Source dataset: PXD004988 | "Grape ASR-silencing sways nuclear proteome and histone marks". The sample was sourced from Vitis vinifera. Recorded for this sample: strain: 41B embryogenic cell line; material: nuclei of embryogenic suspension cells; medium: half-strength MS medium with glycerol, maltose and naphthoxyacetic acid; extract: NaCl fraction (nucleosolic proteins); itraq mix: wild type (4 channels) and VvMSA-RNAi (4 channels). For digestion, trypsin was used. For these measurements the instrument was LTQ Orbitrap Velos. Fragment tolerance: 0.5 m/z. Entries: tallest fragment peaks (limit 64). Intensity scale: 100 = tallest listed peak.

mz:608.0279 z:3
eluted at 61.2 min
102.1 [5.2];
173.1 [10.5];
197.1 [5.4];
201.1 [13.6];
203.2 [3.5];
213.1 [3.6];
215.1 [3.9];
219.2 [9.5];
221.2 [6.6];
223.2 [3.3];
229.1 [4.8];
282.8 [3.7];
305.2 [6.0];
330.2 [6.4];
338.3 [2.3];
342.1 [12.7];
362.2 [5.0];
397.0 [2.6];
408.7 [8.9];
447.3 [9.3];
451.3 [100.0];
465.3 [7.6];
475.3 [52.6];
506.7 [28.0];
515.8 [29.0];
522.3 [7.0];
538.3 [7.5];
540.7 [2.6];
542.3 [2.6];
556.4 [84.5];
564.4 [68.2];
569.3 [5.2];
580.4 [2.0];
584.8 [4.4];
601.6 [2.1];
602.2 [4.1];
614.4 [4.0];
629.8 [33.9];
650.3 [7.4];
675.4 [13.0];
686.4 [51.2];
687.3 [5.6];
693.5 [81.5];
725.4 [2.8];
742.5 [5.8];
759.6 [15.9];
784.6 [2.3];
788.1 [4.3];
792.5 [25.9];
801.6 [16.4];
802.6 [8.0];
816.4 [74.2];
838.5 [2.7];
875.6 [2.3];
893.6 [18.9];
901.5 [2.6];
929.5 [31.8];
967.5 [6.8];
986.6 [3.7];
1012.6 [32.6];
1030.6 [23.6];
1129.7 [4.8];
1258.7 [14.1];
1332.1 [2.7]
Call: [iTRAQ8plex]-GLPDEITVEIK[iTRAQ8plex] - 99%
Molecular formula: C68[13C]14H140N18[15N]2O25 | Error: -4.9 ppm | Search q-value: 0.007 | Stretches of unproven order: P3-E5
Ions assigned: {"282.8": "y2++", "362.2": "b1", "397.0": "y4++", "408.7": "b5++", "447.3": "a2 or y5++", "451.3": "y1", "465.3": "b6++", "475.3": "b2", "506.7": "b7-H2O++", "515.8": "b7++", "556.4": "b8-H2O++", "564.4": "y2", "629.8": "b9++", "675.4": "y3-H2O", "686.4": "b10++", "693.5": "y3", "792.5": "y4", "816.4": "b5", "875.6": "y5-H2O", "893.6": "y5", "929.5": "b6", "1012.6": "b7-H2O", "1030.6": "b7", "1129.7": "b8", "1258.7": "b9"}